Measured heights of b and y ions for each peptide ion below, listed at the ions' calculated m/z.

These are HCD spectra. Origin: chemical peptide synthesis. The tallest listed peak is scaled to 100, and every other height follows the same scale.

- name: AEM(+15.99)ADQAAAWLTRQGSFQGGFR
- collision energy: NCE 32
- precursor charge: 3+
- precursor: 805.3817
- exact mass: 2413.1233
m/z (Th)	relative abundance	Annotation
175.119	14	y1
201.087	15	b2
348.122	17	b3
419.159	5	b4
534.186	5	b5
620.813	12	y11^2
677.355	20	y12^2
770.394	27	y13^2
805.913	43	y14^2
841.432	68	y15^2
855.411	7	y8
876.950	73	y16^2
940.979	80	y17^2
983.469	6	y9
998.493	73	y18^2
1034.011	100	y19^2
1107.529	9	y20^2

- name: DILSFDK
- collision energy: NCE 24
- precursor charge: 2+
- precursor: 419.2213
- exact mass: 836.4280
m/z (Th)	relative abundance	Annotation
147.113	3	y1
229.118	27	b2
262.140	9	y2
305.166	2	y5^2
342.202	2	b3
361.708	1	y6^2
409.208	8	y3
429.234	1	b4
496.240	31	y4
609.324	100	y5
722.408	1	y6

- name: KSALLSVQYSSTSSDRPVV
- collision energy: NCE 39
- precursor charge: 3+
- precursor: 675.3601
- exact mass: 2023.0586
m/z (Th)	relative abundance	Annotation
118.086	54	y1
216.134	9	b2
217.155	8	y2
314.207	40	y3
400.255	31	b4
414.253	6	b8^2
470.309	68	y4
513.340	41	b5
585.336	30	y5
600.372	60	b6
672.367	73	y6
699.440	49	b7
759.400	100	y7
827.499	59	b8
860.447	56	y8
947.479	63	y9
948.489	27	y18^2
990.562	7	b9
1034.511	49	y10
1197.575	22	y11

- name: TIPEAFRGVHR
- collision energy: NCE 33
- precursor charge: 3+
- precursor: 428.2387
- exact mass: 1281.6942
m/z (Th)	relative abundance	Annotation
175.119	37	y1
215.139	7	b2
312.178	2	y2
386.222	2	y6^2
421.741	24	y7^2
468.268	7	y4
486.262	33	y8^2
486.269	33	b9^2
534.789	100	y9^2
771.437	2	y6

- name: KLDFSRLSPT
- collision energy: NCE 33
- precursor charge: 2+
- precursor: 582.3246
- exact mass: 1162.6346
m/z (Th)	relative abundance	Annotation
120.066	2	y1
217.118	69	y2
242.186	17	b2
304.150	8	y3
357.213	14	b3
430.753	1	b7^2
474.269	13	b8^2
504.282	2	b4
518.277	1	y9^2
522.795	7	b9^2
591.314	3	b5
660.367	16	y6
747.415	3	b6
807.436	40	y7
860.499	7	b7
922.463	100	y8
947.531	16	b8
1035.547	65	y9

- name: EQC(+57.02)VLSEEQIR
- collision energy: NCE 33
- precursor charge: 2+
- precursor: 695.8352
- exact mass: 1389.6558
m/z (Th)	relative abundance	Annotation
175.119	10	y1
258.108	13	b2
288.203	4	y2
381.193	1	y6^2
416.262	9	y3
418.139	10	b3
437.735	1	y7^2
487.269	1	y8^2
517.208	2	b4
545.304	15	y4
567.285	1	y9^2
630.292	1	b5
674.347	17	y5
761.379	87	y6
874.463	100	y7
973.531	31	y8
1133.562	39	y9
1261.620	1	y10

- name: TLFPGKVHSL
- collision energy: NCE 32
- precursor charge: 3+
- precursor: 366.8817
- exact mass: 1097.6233
m/z (Th)	relative abundance	Annotation
110.071	13	imm H
132.102	11	y1
215.139	14	b2
219.134	21	y2
320.692	2	y6^2
356.193	41	y3
369.219	100	y7^2
442.753	7	y8^2
455.261	9	y4
583.356	6	y5
640.378	39	y6
737.430	41	y7
884.499	1	y8

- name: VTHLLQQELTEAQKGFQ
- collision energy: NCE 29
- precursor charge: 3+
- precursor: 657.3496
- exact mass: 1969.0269
m/z (Th)	relative abundance	Annotation
147.076	32	y1
201.123	6	b2
240.134	11	y4^2
294.145	6	y2
304.164	1	y5^2
338.182	31	b3
339.682	2	y6^2
346.708	11	b6^2
404.203	2	y7^2
410.737	33	b7^2
451.266	45	b4
454.727	8	y8^2
475.259	88	b8^2
479.261	42	y4
511.269	3	y9^2
531.801	16	b9^2
564.350	46	b5
582.325	27	b10^2
607.320	32	y5
646.846	7	b11^2
678.357	66	y6
682.364	5	b12^2
692.409	55	b6
746.394	2	b13^2
807.400	52	y7
820.468	40	b7
838.952	39	b15^2
885.463	2	y15^2
908.447	81	y8
912.486	23	b16^2
949.510	100	b8
1021.531	18	y9
1062.594	28	b9
1150.574	4	y10
1163.642	6	b10
1292.684	4	b11
1363.722	4	b12
1491.780	3	b13

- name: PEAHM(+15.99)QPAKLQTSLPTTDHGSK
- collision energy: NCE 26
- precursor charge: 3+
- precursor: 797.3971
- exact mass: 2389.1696
m/z (Th)	relative abundance	Annotation
227.103	7	b2
291.166	11	y3
298.140	7	b3
421.704	8	y8^2
428.225	20	y4
435.199	9	b4
503.742	11	b9^2
560.284	20	b10^2
582.234	8	b5
624.314	22	b11^2
674.838	11	b12^2
710.293	15	b6
718.354	22	b13^2
774.896	57	b14^2
823.422	7	b15^2
840.949	8	y16^2
842.400	100	y8
878.383	8	b8
955.484	10	y9
981.983	12	b18^2
1006.477	6	b9
1042.516	19	y10
1143.564	24	y11
1271.623	11	y12